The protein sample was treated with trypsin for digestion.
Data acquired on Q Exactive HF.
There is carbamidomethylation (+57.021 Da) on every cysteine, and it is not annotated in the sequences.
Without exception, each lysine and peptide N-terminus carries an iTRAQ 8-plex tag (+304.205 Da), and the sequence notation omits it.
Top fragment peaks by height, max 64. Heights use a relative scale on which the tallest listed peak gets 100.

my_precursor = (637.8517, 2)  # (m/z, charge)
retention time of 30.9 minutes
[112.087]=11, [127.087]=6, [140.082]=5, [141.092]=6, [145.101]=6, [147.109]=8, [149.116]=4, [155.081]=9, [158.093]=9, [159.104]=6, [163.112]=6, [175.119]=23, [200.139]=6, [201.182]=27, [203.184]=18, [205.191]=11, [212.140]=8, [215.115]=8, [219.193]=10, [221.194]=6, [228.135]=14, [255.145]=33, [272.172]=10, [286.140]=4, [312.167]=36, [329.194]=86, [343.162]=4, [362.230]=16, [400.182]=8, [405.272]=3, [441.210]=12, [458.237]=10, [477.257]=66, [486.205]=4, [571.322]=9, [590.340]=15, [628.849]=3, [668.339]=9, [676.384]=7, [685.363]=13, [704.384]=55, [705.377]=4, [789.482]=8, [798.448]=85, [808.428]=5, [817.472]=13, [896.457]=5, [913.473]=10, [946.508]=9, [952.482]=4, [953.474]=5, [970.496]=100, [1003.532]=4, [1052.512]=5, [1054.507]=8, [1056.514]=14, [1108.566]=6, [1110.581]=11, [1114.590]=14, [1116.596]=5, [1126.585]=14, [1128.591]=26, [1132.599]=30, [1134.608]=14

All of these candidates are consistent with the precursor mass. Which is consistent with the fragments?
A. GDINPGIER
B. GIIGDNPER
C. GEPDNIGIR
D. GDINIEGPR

GDINIEGPR, candidate D. Matched fragment ions of the b and y series: 9 for A, 3 for B, 3 for C and 15 for D.

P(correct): 99%
Fragment ions: 175.12 -> y1; 272.17 -> y2; 329.19 -> y3; 458.24 -> y4; 571.32 -> y5; 685.36 -> y6; 798.45 -> y7; 913.47 -> y8; 362.23 -> b1; 477.26 -> b2; 590.34 -> b3; 704.38 -> b4; 817.47 -> b5; 946.51 -> b6; 1003.53 -> b7; 158.09 -> y1-NH3; 255.15 -> y2-NH3; 312.17 -> y3-NH3; 441.21 -> y4-NH3; 668.34 -> y6-NH3; 896.46 -> y8-NH3; 789.48 -> a5; 628.85 -> prec-H2O++; 127.09 -> GP-CO internal; 155.08 -> GP internal; 200.14 -> IN-CO internal; 228.14 -> IN internal; 343.16 -> DIN internal; 112.09 -> R-NH3 immonium